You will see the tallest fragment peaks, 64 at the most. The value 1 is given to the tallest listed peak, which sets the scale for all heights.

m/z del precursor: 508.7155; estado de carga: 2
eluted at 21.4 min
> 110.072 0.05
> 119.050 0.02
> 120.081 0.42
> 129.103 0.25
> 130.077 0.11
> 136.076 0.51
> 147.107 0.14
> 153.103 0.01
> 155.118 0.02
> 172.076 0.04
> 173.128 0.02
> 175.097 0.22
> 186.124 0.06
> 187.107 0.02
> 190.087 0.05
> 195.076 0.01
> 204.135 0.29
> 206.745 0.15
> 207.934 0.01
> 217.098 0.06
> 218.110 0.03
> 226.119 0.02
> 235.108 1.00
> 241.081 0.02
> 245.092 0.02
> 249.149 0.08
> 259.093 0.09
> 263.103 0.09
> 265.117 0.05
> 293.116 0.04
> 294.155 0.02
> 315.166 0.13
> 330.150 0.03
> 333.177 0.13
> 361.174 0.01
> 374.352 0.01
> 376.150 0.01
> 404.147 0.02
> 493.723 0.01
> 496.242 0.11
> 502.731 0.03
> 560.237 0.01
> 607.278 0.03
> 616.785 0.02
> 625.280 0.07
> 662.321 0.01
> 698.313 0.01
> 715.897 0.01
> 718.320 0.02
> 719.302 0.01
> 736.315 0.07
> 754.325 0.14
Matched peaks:
* 204.135 = y_2
* 333.177 = y_3
* 496.242 = y_4
* 625.280 = y_5
* 754.325 = y_6
* 263.103 = b_2
* 129.103 = y_1-H2O
* 186.124 = y_2-H2O
* 187.107 = y_2-NH3
* 315.166 = y_3-H2O
* 607.278 = y_5-H2O
* 736.315 = y_6-H2O
* 245.092 = b_2-H2O
* 235.108 = a_2
* 241.081 = internal EE-H2O
* 259.093 = internal EE
* 265.117 = internal EY-CO
* 293.116 = internal EY
* 120.081 = imm F
* 136.076 = imm Y
First choice: DFEEYEGK, 0.99
PTMs: none
Monoisotopic mass: 1015.4135 Da
Share of listed intensity explained: 73%
Bond coverage: 5 of 7
Protein: DNA-directed RNA polymerase subunit Rpo3 (rpo3, Q8U0E4)
Location: 204-211
Taxon: Pyrococcus furiosus
Neutral mass: 1015.416 Da

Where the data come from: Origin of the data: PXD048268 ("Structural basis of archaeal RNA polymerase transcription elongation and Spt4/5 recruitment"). The sample material stems from Pyrococcus furiosus. The sample: material: His-tag affinity eluate from cell lysate; genotype: His-tagged rpoD (RNA polymerase subunit D); treatment: pulldown bait: His-tagged RNA polymerase; time: 12 hours growth; medium: half-strength SME with yeast extract, peptone, pyruvate; setting: 95 °C, anaerobic. Proteolysis was carried out with trypsin. The measurements were made on Q Exactive HF.